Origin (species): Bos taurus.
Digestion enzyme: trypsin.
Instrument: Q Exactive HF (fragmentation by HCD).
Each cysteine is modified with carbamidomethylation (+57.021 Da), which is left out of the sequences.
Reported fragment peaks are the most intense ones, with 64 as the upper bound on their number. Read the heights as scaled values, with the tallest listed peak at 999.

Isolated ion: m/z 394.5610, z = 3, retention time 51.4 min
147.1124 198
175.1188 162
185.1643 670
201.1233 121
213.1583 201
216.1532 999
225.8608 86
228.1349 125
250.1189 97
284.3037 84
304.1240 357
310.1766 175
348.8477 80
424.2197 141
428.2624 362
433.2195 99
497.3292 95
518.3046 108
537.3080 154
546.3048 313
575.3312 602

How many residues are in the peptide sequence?
Number of residues: 9.

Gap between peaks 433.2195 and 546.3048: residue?
For a gap of 113.0853, the match is leucine or isoleucine (L/I), with residue mass 113.0841.

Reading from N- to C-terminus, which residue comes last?
K (lysine).

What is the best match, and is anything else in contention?
ERFLVLNYK
Est. probability: 99%

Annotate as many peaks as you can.
  147.1124 y1
  310.1766 y2
  424.2197 y3
  433.2195 b3
  518.3046 y8-NH3++
  537.3080 y4
  546.3048 b4

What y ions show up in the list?
y1, y2, y3 and y4.

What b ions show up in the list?
b3 and b4.

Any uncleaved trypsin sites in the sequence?
Missed cleavages: 1; C-terminal to R2.

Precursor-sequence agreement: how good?
Error in ppm: +0.6 (calculated m/z 394.5608).